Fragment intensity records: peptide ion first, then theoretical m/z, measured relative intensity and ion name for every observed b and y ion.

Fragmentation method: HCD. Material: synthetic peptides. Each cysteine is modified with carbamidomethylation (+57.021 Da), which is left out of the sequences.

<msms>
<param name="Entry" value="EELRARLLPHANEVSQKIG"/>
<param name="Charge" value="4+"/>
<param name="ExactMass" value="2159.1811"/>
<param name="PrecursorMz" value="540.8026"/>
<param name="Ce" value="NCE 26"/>
<mass_to_charge>922.492 874.463 858.463 814.947 765.413 760.420 700.891 658.029 643.870 631.377 615.331 608.352 572.644 544.978 543.634 539.822 532.309 528.278 510.611 491.296 473.254 467.597 445.277 437.735 429.582 405.903 378.212 317.218 316.192 266.658 189.123</mass_to_charge>
<I>230 60 100 140 220 60 50 180 100 130 150 440 270 10 360 100 440 20 999 60 50 360 30 20 180 250 20 80 10 20 220</I>
<annotation>"b16(2+)" "y8" "b15(2+)" "b14(2+)" "b13(2+)" "y7" "b12(2+)" "b17(3+)" "b11(2+)" "y6" "b16(3+)" "b10(2+)" "b15(3+)" "y15(3+)" "b14(3+)" "b9(2+)" "y5" "b4" "b13(3+)" "b8(2+)" "y9(2+)" "b12(3+)" "y4" "y8(2+)" "b11(3+)" "b10(3+)" "b6(2+)" "y3" "y6(2+)" "y5(2+)" "y2"</annotation>
</msms>

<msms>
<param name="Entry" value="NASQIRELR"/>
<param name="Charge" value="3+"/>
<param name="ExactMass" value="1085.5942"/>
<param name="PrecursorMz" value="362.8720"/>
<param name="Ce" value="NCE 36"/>
<mass_to_charge>486.783 451.264 417.246 407.748 343.719 288.203 287.177 186.087 175.119</mass_to_charge>
<I>70 190 330 210 350 669 470 90 999</I>
<annotation>"y8(2+)" "y7(2+)" "y3" "y6(2+)" "y5(2+)" "y2" "y4(2+)" "b2" "y1"</annotation>
</msms>

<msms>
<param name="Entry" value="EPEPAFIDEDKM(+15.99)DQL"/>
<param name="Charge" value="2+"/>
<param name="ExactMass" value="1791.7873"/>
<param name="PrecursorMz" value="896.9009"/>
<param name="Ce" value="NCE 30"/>
<mass_to_charge>1437.657 1340.604 1269.567 1122.498 1009.414 894.387 784.388 765.345 719.332 671.304 650.318 524.235 522.223 505.211 375.187 356.145 260.160 227.103 132.102</mass_to_charge>
<I>257 86 271 428 571 157 57 185 285 86 200 43 86 43 29 114 100 999 29</I>
<annotation>"y12" "y11" "y10" "y9" "y8" "y7" "b7" "y6" "y12(2+)" "b6" "y5" "b5" "y4" "y8(2+)" "y3" "b3" "y2" "b2" "y1"</annotation>
</msms>

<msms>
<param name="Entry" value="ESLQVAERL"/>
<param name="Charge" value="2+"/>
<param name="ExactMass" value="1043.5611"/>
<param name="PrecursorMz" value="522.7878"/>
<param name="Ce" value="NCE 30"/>
<mass_to_charge>915.526 828.494 715.410 587.351 557.293 488.283 458.225 417.246 414.751 358.208 330.166 294.179 288.203 244.645 217.082 132.102</mass_to_charge>
<I>30 120 490 899 30 999 70 180 40 50 30 10 120 10 130 220</I>
<annotation>"y8" "y7" "y6" "y5" "b5" "y4" "b4" "y3" "y7(2+)" "y6(2+)" "b3" "y5(2+)" "y2" "y4(2+)" "b2" "y1"</annotation>
</msms>

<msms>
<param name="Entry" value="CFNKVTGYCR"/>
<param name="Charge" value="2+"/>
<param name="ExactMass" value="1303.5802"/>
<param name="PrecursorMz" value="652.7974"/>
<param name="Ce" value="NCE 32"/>
<mass_to_charge>1144.557 997.488 883.445 755.350 750.360 656.282 649.313 572.782 555.234 550.244 499.248 498.213 442.226 422.149 335.150 308.106 175.119</mass_to_charge>
<I>30 420 260 759 20 999 120 80 240 100 90 20 50 200 60 300 130</I>
<annotation>"y9" "y8" "y7" "y6" "b6" "y5" "b5" "y9(2+)" "y4" "b4" "y8(2+)" "y3" "y7(2+)" "b3" "y2" "b2" "y1"</annotation>
</msms>

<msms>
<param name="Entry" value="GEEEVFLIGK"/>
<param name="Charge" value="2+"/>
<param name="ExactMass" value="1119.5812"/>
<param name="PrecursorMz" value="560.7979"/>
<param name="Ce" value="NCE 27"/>
<mass_to_charge>934.524 805.482 804.377 691.293 676.439 577.371 544.225 467.766 445.157 430.302 338.723 317.218 316.114 204.134 187.071 147.113</mass_to_charge>
<I>949 619 110 50 599 799 100 40 170 320 40 430 210 829 999 60</I>
<annotation>"y8" "y7" "b7" "b6" "y6" "y5" "b5" "y8(2+)" "b4" "y4" "y6(2+)" "y3" "b3" "y2" "b2" "y1"</annotation>
</msms>